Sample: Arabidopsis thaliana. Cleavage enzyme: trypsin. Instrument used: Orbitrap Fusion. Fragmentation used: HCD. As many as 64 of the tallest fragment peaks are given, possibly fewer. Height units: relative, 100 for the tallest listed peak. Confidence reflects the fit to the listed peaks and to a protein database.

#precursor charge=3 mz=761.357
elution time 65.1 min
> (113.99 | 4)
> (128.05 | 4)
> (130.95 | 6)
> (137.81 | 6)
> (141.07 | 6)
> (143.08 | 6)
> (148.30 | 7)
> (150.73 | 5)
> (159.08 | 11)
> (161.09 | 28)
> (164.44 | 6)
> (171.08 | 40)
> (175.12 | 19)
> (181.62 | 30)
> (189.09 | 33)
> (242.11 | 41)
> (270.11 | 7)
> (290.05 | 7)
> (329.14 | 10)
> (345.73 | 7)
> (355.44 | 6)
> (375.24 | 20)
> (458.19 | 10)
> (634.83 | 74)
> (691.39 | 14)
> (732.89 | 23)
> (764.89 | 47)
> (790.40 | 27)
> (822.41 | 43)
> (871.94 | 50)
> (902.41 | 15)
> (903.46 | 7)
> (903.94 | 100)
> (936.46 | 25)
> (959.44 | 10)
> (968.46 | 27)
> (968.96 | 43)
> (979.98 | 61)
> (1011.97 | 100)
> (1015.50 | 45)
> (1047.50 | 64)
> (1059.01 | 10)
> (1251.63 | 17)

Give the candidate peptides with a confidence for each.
{"TSASEYDM(ox)IPIRPGEEDTVR": "99%"}

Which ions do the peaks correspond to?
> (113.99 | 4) n/a
> (128.05 | 4) n/a
> (130.95 | 6) n/a
> (137.81 | 6) n/a
> (141.07 | 6) int SA-H2O
> (143.08 | 6) n/a
> (148.30 | 7) n/a
> (150.73 | 5) n/a
> (159.08 | 11) int SA
> (161.09 | 28) a2
> (164.44 | 6) n/a
> (171.08 | 40) b2-H2O
> (175.12 | 19) y1
> (181.62 | 30) n/a
> (189.09 | 33) b2
> (242.11 | 41) b3-H2O
> (270.11 | 7) n/a
> (290.05 | 7) n/a
> (329.14 | 10) b4-H2O
> (345.73 | 7) n/a
> (355.44 | 6) n/a
> (375.24 | 20) y3
> (458.19 | 10) b5-H2O
> (634.83 | 74) y11(2+)
> (691.39 | 14) n/a
> (732.89 | 23) y13-CH4SO(2+)
> (764.89 | 47) y13(2+)
> (790.40 | 27) y14-CH4SO(2+)
> (822.41 | 43) y14(2+)
> (871.94 | 50) y15-CH4SO(2+)
> (902.41 | 15) n/a
> (903.46 | 7) n/a
> (903.94 | 100) y15(2+)
> (936.46 | 25) y16-CH4SO(2+)
> (959.44 | 10) n/a
> (968.46 | 27) y16(2+)
> (968.96 | 43) y16(2+)+i
> (979.98 | 61) y17-CH4SO(2+)
> (1011.97 | 100) y17(2+)
> (1015.50 | 45) y18-CH4SO(2+)
> (1047.50 | 64) y18(2+)
> (1059.01 | 10) n/a
> (1251.63 | 17) y11-NH3